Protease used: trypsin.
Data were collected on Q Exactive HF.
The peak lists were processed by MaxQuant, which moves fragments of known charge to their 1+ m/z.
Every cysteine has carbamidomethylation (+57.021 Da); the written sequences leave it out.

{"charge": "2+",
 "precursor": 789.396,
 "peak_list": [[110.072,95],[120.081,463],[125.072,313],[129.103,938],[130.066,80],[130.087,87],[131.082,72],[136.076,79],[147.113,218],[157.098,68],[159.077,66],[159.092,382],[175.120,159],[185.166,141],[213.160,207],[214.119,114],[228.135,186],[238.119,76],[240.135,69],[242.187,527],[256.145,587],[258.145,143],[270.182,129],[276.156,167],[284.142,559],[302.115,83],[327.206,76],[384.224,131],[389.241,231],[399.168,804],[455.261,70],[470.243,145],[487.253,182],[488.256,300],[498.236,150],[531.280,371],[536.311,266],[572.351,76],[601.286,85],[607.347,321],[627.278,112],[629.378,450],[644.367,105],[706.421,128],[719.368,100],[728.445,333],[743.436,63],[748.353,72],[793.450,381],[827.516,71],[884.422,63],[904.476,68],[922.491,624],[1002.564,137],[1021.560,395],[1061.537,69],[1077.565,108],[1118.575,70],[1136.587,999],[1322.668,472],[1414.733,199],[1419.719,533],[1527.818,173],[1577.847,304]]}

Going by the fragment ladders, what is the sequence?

The 2+ precursor ion, m/z 789.396, has neutral mass 1576.777 Da.

Reading from the C-terminal end, the y series starts at water plus a proton (19.018):
y1 147.113: +128.095 = K
y2 276.156: +129.043 = E
y3 389.241: +113.085 = L/I
y4 536.311: +147.070 = F
y5 607.347: +71.036 = A
y6 706.421: +99.074 = V
y7 793.450: +87.029 = S
y8 922.491: +129.041 = E
y9 1021.560: +99.069 = V
y10 1136.587: +115.027 = D
y11 1322.668: +186.081 = W
y12 1419.719: +97.051 = P
What is left from the last y ion to MH+: 158.07 = a mass that would fit A + S, or G + T

These singly charged ions give only part of the sequence: [gap 158.07]PWDVESVAFLEK. I and L are not distinguished.

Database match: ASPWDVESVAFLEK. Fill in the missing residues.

The gap of 158.07 is AS, calculated 158.069.
Calculated mass 1576.777 Da; observed 1576.777 Da.

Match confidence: 0.99
Assigned peaks: imm. F 120.081; y1-H2O 129.103; y1-NH3 130.087; a2 131.082; y1 147.113; b2 159.077; imm. W 159.092; a3 228.135; b3-H2O 238.119; PW-CO internal 256.145; y2-H2O 258.145; y2 276.156; PW internal 284.142; WD internal 302.115; y3 389.241; PWD internal 399.168; PWDV internal 498.236; y4 536.311; y5 607.347; PWDVE internal 627.278; y6 706.421; y7 793.450; y8-H2O 904.476; y8 922.491; y9 1021.560; y10-H2O 1118.575; y10 1136.587; y11 1322.668; y12 1419.719